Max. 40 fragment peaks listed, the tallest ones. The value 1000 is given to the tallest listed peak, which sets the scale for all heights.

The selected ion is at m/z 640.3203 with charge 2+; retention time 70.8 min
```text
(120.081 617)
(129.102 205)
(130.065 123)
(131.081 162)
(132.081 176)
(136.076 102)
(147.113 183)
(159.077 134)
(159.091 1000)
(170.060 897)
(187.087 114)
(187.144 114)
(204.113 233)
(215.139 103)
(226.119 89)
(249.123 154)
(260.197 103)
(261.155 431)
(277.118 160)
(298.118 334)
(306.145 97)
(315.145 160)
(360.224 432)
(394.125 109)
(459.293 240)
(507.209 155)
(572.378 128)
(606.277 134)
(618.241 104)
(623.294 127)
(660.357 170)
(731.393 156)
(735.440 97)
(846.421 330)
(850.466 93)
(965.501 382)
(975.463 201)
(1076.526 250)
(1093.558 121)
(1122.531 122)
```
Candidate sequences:
1. WQDDYLVVNK 99%
Calculated mass: 1278.6245 Da
Precursor mass error: +1.2 ppm
Backbone bonds with an ion: 9 of 9
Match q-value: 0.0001
Precursor neutral mass: 1278.626 Da
Order not fixed by the main ion series: none
Peak identities: y1 at 147.113; y2 at 261.155; y3 at 360.224; y4 at 459.293; y5 at 572.378; y6 at 735.440; y7 at 850.466; y8 at 965.501; y9 at 1093.558; b2 at 315.145; y1-H2O at 129.102; y9-NH3 at 1076.526; b2-NH3 at 298.118; int DDY at 394.125; int DDYL at 507.209; imm(Y) at 136.076; imm(W) at 159.091

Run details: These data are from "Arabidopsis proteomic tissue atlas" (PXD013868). Derived from Arabidopsis thaliana. Sample details: strain: Columbia-0; genotype: wild type. For digestion, trypsin was used. Acquired on Q Exactive HF with HCD.